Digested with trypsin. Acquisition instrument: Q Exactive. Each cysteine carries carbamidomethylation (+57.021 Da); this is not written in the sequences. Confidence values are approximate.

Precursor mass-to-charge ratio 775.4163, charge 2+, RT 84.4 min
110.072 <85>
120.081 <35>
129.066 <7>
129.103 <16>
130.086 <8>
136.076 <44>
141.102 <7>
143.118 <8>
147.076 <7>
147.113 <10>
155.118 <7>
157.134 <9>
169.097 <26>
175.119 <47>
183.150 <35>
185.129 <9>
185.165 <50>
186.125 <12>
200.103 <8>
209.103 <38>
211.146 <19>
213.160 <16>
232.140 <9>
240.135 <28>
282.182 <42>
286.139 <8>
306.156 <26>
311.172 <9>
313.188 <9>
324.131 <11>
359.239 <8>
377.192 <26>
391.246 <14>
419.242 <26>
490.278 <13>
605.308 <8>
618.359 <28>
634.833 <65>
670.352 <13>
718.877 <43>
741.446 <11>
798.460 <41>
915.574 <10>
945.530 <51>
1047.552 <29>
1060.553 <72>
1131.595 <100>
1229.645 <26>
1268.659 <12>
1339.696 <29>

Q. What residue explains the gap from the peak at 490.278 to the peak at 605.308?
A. The gap is 115.030, which matches aspartate (D), residue mass 115.027.

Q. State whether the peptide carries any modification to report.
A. No, none.

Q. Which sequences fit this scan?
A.
#1 LPAHADFGPWVALR (99%)

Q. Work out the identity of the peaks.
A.
m/z 110.072: immonium H
m/z 120.081: immonium F
m/z 141.102: int(PA-CO)
m/z 157.134: int(AL-CO)
m/z 169.097: int(PA)
m/z 175.119: y1+
m/z 183.150: a2+
m/z 185.129: int(AL)
m/z 209.103: int(AH)
m/z 211.146: b2+
m/z 282.182: b3+
m/z 306.156: int(PAH)
m/z 324.131: int(HAD)
m/z 359.239: y3+
m/z 377.192: int(PAHA)
m/z 391.246: a4+
m/z 419.242: b4+
m/z 490.278: b5+
m/z 605.308: b6+
m/z 634.833: y11++
m/z 670.352: y12++
m/z 718.877: y13++
m/z 741.446: y6+
m/z 798.460: y7+
m/z 945.530: y8+
m/z 1060.553: y9+
m/z 1131.595: y10+
m/z 1268.659: y11+
m/z 1339.696: y12+

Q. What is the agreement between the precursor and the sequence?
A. Calculation gives m/z 775.4173, hence an error of -1.3 ppm.